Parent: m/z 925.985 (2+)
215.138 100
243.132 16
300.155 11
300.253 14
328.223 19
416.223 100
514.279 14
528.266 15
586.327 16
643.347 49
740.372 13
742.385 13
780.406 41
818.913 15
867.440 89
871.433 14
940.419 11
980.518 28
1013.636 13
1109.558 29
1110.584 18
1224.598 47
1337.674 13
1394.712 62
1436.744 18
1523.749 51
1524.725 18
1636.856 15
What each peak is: 215.138 = b2 | 243.132 = int(IE) | 300.155 = int(IEG) | 328.223 = b3 | 416.223 = y4 | 514.279 = b5 | 586.327 = y6 | 643.347 = y7 | 742.385 = b7 | 780.406 = y8 | 818.913 = y16 2+ | 867.440 = y9 | 871.433 = b8 | 980.518 = y10 | 1109.558 = y11 | 1224.598 = y12 | 1337.674 = y13 | 1394.712 = y14 | 1523.749 = y15
Candidate peptides:
- TLIEGLDEISHGGLPSGR [firm, 99%]
Calculated mass: 1849.9534 Da | Source protein: Circadian clock oscillator protein KaiC (kaiC, Q6L8L5) | Position in protein: 20-37 | Residues whose order the peaks leave open: T1-L2, G13-L14, P15-R18

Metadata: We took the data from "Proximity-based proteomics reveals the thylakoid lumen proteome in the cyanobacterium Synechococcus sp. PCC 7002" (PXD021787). Species listed for the study: Synechococcus sp. and Picosynechococcus sp. PCC 7002. Recorded for this sample: strain: PCC 7002; material: cells; medium: A+ medium, 37 °C, continuous light; treatment: biotin-phenol 2.5 mM 30 min then H2O2 10 mM 1 min (APEX2 labelling); extract: streptavidin enrichment of biotinylated proteins, on-bead trypsin digest. The protease used was trypsin. Spectra were acquired on Q Exactive HF-X. Fragment m/z values are singly charged equivalents where a charge could be assigned, and as recorded otherwise.